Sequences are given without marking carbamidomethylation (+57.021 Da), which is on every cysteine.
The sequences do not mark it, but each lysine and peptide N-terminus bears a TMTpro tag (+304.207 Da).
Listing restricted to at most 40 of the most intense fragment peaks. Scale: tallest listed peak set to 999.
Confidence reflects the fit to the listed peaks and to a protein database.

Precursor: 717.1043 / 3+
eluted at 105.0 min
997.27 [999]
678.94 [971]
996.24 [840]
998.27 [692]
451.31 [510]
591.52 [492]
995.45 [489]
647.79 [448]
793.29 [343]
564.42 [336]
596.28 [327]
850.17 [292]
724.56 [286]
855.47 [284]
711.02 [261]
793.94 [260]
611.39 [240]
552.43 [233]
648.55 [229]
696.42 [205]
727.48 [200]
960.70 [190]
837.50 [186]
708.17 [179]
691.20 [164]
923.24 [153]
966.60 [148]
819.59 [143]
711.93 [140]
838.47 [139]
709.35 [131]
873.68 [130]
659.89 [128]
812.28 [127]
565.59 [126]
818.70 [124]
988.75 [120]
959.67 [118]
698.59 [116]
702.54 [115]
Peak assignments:
451.31 → y1 +K
564.42 → y2 +L
727.48 → y3 +Y
855.47 → y4 +Q
873.68 → y9++
591.52 → b5++
647.79 → b6++ +I
793.29 → b8++ +QY
850.17 → b9++ +L
837.50 → y4-H2O
819.59 → b2-NH3
565.59 → y2 isotope
Candidate: VKESEIQYLK
Probability correct: 99%
Formula: C80[13C]21H168N16[15N]6O27
Precursor error: -3.0 ppm
Explained intensity: 30%
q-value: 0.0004
Protein's organism: Homo sapiens
Observed mass: 2148.291 Da

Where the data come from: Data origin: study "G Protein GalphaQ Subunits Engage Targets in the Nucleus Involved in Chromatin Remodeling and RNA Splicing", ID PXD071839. Sample source (organism): Homo sapiens. Sample details: strain: HEK293A; material: cells; extract: streptavidin pulldown of biotinylated proteins; multiplexed conditions: Galphaq(Q209L)-TurboID, Galphaq(wild type)-TurboID, TurboID-CaaX control. Enzymatic digestion was performed using trypsin. Run on Orbitrap Fusion, fragmented with CID. Fragment masses are of low resolution, good to about 0.5 m/z.